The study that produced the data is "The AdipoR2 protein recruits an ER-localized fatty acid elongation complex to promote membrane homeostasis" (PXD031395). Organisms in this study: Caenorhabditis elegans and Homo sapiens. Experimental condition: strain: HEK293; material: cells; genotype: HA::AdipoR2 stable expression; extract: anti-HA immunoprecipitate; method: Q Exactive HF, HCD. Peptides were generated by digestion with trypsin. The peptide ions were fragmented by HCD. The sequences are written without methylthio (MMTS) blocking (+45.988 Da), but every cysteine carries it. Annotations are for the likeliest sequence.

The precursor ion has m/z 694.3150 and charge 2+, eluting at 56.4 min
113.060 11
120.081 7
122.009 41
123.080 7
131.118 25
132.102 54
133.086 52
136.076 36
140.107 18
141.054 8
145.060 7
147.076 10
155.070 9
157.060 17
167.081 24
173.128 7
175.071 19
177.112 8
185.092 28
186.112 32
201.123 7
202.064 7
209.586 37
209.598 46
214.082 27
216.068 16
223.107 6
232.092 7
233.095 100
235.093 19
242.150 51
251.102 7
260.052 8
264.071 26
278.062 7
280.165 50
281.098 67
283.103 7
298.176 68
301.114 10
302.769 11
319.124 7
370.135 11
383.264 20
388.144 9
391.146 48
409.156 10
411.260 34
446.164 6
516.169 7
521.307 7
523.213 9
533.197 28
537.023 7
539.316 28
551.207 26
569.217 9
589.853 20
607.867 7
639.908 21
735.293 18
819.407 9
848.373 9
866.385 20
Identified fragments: [(132.10, "y1 +L"), (281.10, "y2 +C"), (409.16, "y3 +Q"), (819.41, "y7"), (175.07, "b2 +SS"), (232.09, "b3 +G"), (319.12, "b4 +S"), (569.22, "b6 +SY"), (866.39, "b9 +PSL"), (391.15, "y3-H2O"), (157.06, "b2-H2O"), (214.08, "b3-H2O"), (301.11, "b4-H2O"), (388.14, "b5-H2O"), (551.21, "b6-H2O"), (735.29, "b8-H2O"), (848.37, "b9-H2O"), (147.08, "a2"), (280.17, "internal PSL-H2O"), (298.18, "internal PSL"), (411.26, "internal PSLL"), (539.32, "internal PSLLQ"), (136.08, "Imm-Y")]
Possible sequences:
  SSGSSYPSLLQCL (prob. 99%)
PTMs: only the fixed ones | Error: -0.4 ppm | Explained intensity: 43% | Species: Sus scrofa | Precursor neutral mass: 1386.615 Da